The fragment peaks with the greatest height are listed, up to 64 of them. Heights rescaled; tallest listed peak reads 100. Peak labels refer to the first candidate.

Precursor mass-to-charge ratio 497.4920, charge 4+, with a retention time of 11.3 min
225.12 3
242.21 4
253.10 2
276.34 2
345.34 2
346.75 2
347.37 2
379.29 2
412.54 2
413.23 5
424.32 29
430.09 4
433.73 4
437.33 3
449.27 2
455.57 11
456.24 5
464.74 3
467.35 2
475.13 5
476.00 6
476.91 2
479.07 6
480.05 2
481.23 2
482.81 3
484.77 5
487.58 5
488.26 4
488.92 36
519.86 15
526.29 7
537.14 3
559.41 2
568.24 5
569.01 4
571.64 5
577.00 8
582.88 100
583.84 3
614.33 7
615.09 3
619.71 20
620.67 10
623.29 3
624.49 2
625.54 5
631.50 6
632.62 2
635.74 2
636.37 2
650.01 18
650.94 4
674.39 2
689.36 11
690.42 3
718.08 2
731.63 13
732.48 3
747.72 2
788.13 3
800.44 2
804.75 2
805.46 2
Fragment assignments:
y3+ 413.23
y4+ 526.29
y5+ 689.36
y13+++ 582.88
b2+ 242.21
b3+ 379.29
b5+ 623.29
b8++ 519.86
b10++ 650.01
b11++ 731.63
b7++ or y10+++ 455.57
y5+ isotope 690.42
Suggested sequence: LQHDEMRQPYYIHEK
Chance of being right: 99%
Intensity explained: 43% | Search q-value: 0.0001 | From protein: Uncharacterized protein (Tb08.5H5.480, Q57UJ2) | Position in protein: 47-61 | Taxon: Trypanosoma brucei | Residues whose order the peaks leave open: L1-Q2, D4-E5, M6-Q8, P9-Y10, H13-K15

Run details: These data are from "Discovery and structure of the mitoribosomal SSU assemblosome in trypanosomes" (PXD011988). The biological material was derived from Trypanosoma brucei brucei TREU927. Affinity-purified small subunit assembly intermediate of the Trypanosoma brucei mitochondrial ribosome was analysed by LC-MS/MS to inventory mitoribosomal proteins and maturation factors. The inventory supported a cryo-EM structure. No comparison groups are designed. Conditions of this sample: strain: TREU927; material: affinity-purified mitoribosomal small subunit assembly intermediate. The protease used was trypsin. The peptides were measured on LTQ Orbitrap Elite. Fragment m/z values are accurate only to about 0.5.